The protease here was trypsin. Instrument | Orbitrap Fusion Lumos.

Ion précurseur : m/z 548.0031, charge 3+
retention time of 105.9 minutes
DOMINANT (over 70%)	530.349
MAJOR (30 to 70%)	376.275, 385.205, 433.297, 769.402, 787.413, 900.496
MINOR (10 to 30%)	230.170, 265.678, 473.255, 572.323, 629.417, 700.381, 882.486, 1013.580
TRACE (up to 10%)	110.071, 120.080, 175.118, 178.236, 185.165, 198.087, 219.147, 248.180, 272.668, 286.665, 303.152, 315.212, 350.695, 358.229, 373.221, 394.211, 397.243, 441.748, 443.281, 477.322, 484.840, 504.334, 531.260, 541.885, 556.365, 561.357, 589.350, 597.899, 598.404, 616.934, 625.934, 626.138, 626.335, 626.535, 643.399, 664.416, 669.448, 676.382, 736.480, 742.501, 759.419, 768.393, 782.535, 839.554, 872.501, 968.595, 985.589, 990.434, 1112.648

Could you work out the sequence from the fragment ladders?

Neutral precursor mass: 1640.987 Da, from m/z 548.0031 at charge 3+.

y series, reading in from the C-terminus, initial value water plus a proton (19.018):
y1 376.275: +357.257 = K(+229.16)
y2 433.297: +57.022 = G
y3 530.349: +97.052 = P
y4 629.417: +99.068 = V
y5 742.501: +113.084 = L/I
Interval from the last y ion to the full peptide (MH+): 899.49 = a gap of unknown composition

b ions: N-terminus first, starting mass one proton (1.007):
b1 358.229: +357.222 = Q with the terminal +229.16
b2 473.255: +115.026 = D
b3 572.323: +99.068 = V
b4 700.381: +128.058 = Q
b5 787.413: +87.032 = S
b6 900.496: +113.083 = L/I
b7 1013.580: +113.084 = L/I
b8 1112.648: +99.068 = V
(MH+ - H2O) less the final b ion: 511.34 = a gap of unknown composition

Peptide matched to the spectrum: [+229.1629]-QDVQSLLVPGK[+229.1629], computed mass 1640.987 Da. The mass differences alone cannot distinguish L from I.

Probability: 99%
Peak identities: 376.275 y(1), 433.297 y(2), 530.349 y(3), 265.678 y(3) 2+, 629.417 y(4), 315.212 y(4) 2+, 742.501 y(5), 358.229 b(1), 473.255 b(2), 572.323 b(3), 700.381 b(4), 787.413 b(5), 900.496 b(6), 1013.580 b(7), 1112.648 b(8), 769.402 b(5)-H2O, 882.486 b(6)-H2O, 759.419 a(5), 872.501 a(6), 985.589 a(7), 230.170 cleaved tag
Another precursor seems to contribute: [+229.1629]-NVLLLGEDGAGK[+229.1629]/3 at m/z 548.66, with 443.281 b(2), 504.334 y(3), 556.365 b(3), 561.357 y(4), 669.448 b(4), 676.382 y(5), 782.535 b(5), 839.554 b(6), 968.595 b(7)